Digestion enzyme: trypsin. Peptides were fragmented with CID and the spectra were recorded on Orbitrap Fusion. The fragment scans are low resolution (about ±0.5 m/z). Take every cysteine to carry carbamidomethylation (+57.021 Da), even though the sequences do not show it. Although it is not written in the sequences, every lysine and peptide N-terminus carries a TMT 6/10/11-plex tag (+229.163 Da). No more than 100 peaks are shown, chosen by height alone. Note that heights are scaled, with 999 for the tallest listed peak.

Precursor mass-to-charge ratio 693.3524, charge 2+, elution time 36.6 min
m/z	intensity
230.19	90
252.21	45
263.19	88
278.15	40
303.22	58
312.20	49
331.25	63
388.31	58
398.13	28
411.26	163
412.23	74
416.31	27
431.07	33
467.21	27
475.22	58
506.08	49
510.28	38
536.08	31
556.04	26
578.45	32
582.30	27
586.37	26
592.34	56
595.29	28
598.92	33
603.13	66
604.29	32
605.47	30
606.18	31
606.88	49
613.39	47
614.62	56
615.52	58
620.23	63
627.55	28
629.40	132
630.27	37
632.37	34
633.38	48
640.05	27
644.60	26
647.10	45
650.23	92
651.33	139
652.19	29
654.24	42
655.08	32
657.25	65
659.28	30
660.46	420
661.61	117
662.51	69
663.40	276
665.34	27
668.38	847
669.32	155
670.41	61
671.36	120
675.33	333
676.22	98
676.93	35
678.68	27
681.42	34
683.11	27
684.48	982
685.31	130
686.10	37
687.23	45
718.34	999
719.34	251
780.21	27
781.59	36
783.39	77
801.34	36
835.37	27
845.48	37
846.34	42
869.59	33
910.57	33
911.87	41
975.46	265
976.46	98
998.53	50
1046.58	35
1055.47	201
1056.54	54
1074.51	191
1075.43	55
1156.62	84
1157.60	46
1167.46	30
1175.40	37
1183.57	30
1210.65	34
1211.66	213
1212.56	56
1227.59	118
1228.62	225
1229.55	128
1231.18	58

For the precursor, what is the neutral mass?
Multiplying (m/z − 1.00728) by 2 gives a neutral mass of 1384.690 Da.

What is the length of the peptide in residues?
Number of residues: 10.

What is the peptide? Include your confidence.
1. TGSQDQEVHR - 99%

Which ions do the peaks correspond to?
  312.20 y2
  411.26 y3
  668.38 y5
  783.39 y6
  998.53 y8
  1055.47 y9
  331.25 b1
  388.31 b2
  475.22 b3
  718.34 b5
  846.34 b6
  975.46 b7
  1074.51 b8
  1211.66 b9
  651.33 y5-NH3
  586.37 b4-NH3
  303.22 a1
  1183.57 a9
  684.48 p-H2O 2+
  652.19 y5-NH3 13C
  669.32 y5 13C
  719.34 b5 13C
  976.46 b7 13C
  1075.43 b8 13C
  1212.56 b9 13C

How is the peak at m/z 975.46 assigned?
Identity of m/z 975.46: b7 - the first 7 residues (TGSQDQE), charge 1+.

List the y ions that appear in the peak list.
y2, y3, y5, y6, y8 and y9.

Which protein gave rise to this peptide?
Endoglin (ENG, P17813), residues 557 to 566.